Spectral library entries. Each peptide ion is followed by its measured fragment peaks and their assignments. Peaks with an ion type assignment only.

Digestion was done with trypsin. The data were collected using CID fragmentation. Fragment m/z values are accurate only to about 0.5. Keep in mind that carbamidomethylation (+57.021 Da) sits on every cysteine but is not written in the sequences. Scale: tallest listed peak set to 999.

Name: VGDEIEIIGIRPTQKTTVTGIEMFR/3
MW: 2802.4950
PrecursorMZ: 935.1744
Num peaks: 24
401.22 34 b4+
514.36 39 b5+
643.42 45 b6+
752.31 108 y6+
753.31 47 y6+ 13C
802.14 160 y21+++
845.23 395 y22+++
853.31 224 y7+
854.33 158 y7+ 13C
967.06 93 b18-H2O++
1015.83 102 y18-H2O++ or y18-NH3++
1024.87 945 y18++
1053.58 107 y9+
1054.56 89 y9+ 13C
1081.43 585 y19++
1136.54 107 y10-H2O+ or y20-H2O++
1145.89 999 y20++
1154.49 166 y10+
1155.58 144 y10+ 13C
1176.45 103 b22++
1202.45 288 y21++
1241.76 36 b23++
1266.81 52 y22++
1324.23 39 y23++
Confidence: very strong, 99%